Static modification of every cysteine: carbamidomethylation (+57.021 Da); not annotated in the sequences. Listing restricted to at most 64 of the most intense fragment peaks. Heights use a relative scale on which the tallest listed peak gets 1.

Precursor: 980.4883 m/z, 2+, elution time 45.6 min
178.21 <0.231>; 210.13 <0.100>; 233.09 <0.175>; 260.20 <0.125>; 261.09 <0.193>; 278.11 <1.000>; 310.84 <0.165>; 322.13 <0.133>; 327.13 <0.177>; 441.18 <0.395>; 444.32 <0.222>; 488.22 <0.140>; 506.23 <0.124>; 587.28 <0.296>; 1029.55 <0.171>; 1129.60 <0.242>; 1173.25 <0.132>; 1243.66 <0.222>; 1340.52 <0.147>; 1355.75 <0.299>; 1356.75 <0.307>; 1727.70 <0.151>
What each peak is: 260.20 y2; 444.32 y4; 1129.60 y10; 1243.66 y11; 1356.75 y12; 278.11 b2; 441.18 b3; 261.09 b2-NH3; 327.13 int(YY)
Peptide call: YNYYINNLDEVDALLK (fairly high)
Modifications: none; Theoretical neutral mass: 1958.9626 Da; Error: -0.3 ppm; Intensity explained: 56%; Stretches of unproven order: Y1-N2, N7-D12, A13-L14, L15-K16

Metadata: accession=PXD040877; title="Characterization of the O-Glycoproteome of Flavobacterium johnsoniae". organism=Flavobacterium johnsoniae UW101. Sample conditions: strain: UW101; extract: SDS-PAGE gel bands, trypsin digest. The peptides come from proteins digested with trypsin. Spectrometer: Orbitrap Fusion Lumos.